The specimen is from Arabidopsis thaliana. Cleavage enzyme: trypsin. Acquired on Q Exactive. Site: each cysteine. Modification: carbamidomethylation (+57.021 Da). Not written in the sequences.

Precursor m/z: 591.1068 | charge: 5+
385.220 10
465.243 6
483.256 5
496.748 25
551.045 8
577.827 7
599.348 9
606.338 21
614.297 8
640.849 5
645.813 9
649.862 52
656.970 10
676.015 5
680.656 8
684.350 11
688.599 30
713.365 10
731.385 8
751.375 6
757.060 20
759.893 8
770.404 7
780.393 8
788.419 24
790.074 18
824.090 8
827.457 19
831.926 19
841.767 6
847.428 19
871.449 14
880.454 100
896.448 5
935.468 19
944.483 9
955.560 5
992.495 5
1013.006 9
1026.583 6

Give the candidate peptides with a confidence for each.
SLPNATVMIHQPSGGYSGQAKDITIHTK
Chance of being right: 99%

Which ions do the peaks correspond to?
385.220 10 y3
465.243 6 b5-H2O
483.256 5 b5
496.748 25 ?
551.045 8 ?
577.827 7 y10^2+
599.348 9 y5
606.338 21 y11^2+
614.297 8 internal PNATVM
640.849 5 y12-H2O^2+
645.813 9 ?
649.862 52 y12^2+
656.970 10 ?
676.015 5 ?
680.656 8 ?
684.350 11 ?
688.599 30 ?
713.365 10 y20^3+
731.385 8 y13^2+
751.375 6 y14-NH3^2+
757.060 20 y21^3+
759.893 8 y14^2+
770.404 7 ?
780.393 8 ?
788.419 24 y15^2+
790.074 18 y22^3+
824.090 8 ?
827.457 19 y7
831.926 19 y16^2+
841.767 6 ?
847.428 19 y24^3+
871.449 14 y17-H2O^2+
880.454 100 y17^2+
896.448 5 ?
935.468 19 y18-H2O^2+
944.483 9 y18^2+
955.560 5 y8
992.495 5 ?
1013.006 9 y19^2+
1026.583 6 y9

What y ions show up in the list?
y3, y5, y7, y8, y9, y10, y11, y12, y13, y14, y15, y16, y17, y18, y19, y20, y21, y22 and y24.

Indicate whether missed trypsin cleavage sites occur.
Missed after K21; count 1.

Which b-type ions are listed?
b5.

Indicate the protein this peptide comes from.
ATP-dependent Clp protease proteolytic subunit 2, mitochondrial (CLPP2, Q9FN42), residues 143 to 170 (shared; other genes: 1).